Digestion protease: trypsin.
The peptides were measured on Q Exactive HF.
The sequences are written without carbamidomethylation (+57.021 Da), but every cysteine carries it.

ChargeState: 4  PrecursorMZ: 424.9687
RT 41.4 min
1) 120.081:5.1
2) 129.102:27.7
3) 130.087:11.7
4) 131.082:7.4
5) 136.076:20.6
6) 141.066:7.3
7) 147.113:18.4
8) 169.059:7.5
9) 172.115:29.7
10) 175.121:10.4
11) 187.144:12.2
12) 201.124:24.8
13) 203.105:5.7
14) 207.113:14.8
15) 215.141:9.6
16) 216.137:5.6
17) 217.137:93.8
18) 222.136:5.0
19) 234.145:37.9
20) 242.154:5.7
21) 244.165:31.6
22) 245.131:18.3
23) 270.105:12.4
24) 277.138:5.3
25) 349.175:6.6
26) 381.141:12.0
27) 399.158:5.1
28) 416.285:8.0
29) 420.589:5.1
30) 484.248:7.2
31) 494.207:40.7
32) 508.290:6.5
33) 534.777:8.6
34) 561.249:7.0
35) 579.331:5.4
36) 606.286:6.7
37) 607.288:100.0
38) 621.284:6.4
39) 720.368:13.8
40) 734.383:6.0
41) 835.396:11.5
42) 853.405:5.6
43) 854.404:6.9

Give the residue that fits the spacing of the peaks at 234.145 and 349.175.
A difference of 115.030 is observed; it matches aspartate (D), residue mass 115.027.

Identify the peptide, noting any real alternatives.
VEGTEITLHRPN[Deamidated]DSK
Conf.: fairly confident

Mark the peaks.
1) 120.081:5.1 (?)
2) 129.102:27.7 (y1-H2O)
3) 130.087:11.7 (y1-NH3)
4) 131.082:7.4 (?)
5) 136.076:20.6 (?)
6) 141.066:7.3 (?)
7) 147.113:18.4 (y1)
8) 169.059:7.5 (?)
9) 172.115:29.7 (?)
10) 175.121:10.4 (?)
11) 187.144:12.2 (?)
12) 201.124:24.8 (a2)
13) 203.105:5.7 (?)
14) 207.113:14.8 (?)
15) 215.141:9.6 (?)
16) 216.137:5.6 (y2-H2O)
17) 217.137:93.8 (?)
18) 222.136:5.0 (?)
19) 234.145:37.9 (y2)
20) 242.154:5.7 (?)
21) 244.165:31.6 (?)
22) 245.131:18.3 (?)
23) 270.105:12.4 (?)
24) 277.138:5.3 (?)
25) 349.175:6.6 (y3)
26) 381.141:12.0 (?)
27) 399.158:5.1 (?)
28) 416.285:8.0 (?)
29) 420.589:5.1 (?)
30) 484.248:7.2 (y8^2)
31) 494.207:40.7 (?)
32) 508.290:6.5 (?)
33) 534.777:8.6 (y9^2)
34) 561.249:7.0 (y5)
35) 579.331:5.4 (?)
36) 606.286:6.7 (?)
37) 607.288:100.0 (?)
38) 621.284:6.4 (?)
39) 720.368:13.8 (?)
40) 734.383:6.0 (?)
41) 835.396:11.5 (?)
42) 853.405:5.6 (?)
43) 854.404:6.9 (y7)

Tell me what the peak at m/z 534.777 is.
m/z 534.777 is y9^2: the last 9 residues (TLHRPNDSK), charge 2+.

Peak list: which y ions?
y1, y2, y3, y5, y7, y8 and y9.

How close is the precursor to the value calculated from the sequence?
Calculated m/z 424.9680 implies an error of +1.7 ppm.

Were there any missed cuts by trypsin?
The peptide contains none.